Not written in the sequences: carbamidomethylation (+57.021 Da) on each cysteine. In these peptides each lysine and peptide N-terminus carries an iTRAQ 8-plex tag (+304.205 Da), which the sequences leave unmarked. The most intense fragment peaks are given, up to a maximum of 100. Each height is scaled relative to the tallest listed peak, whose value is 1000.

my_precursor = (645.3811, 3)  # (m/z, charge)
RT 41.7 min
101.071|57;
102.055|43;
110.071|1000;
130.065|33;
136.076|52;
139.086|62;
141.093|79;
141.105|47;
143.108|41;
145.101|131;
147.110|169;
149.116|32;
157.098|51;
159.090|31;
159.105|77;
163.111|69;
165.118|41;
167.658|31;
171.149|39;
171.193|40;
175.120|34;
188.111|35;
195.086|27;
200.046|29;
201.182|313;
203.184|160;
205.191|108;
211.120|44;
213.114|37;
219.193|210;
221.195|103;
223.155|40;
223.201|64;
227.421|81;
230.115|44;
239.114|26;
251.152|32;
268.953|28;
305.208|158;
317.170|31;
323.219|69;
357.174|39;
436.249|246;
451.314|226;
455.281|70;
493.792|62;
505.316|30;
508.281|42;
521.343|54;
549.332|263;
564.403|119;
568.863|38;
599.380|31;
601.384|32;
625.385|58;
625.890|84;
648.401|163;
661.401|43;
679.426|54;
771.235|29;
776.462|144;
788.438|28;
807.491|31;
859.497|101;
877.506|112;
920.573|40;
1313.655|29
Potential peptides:
1. MLVQTHLQDLK 99%
Modified residues: only the fixed ones; Monoisotopic mass: 1933.1280 Da; Explained intensity: 47%; Bonds covered: 10 of 10; From protein: Septin (SEPTIN1, A0A452F0E8); Protein positions: 274-284; Organism: Capra hircus; Precursor neutral mass: 1933.121 Da; Residues the ladder does not order: none
Interpreted peaks: 101.07 -> imm(Q); 110.07 -> imm(H); 239.11 -> internal TH; 305.21 -> intact tag; 357.17 -> internal LQD; 436.25 -> b1; 451.31 -> y1; 521.34 -> a2; 549.33 -> b2; 564.40 -> y2; 648.40 -> b3; 679.43 -> y3; 776.46 -> b4; 807.49 -> y4; 859.50 -> b5-H2O; 877.51 -> b5; 920.57 -> y5

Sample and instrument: Biological source: Capra hircus. The sample: strain: Anhui white goat; material: ovary; itraq mix: prepubertal and pubertal ovaries. Enzyme: trypsin. MS/MS acquired on Q Exactive HF.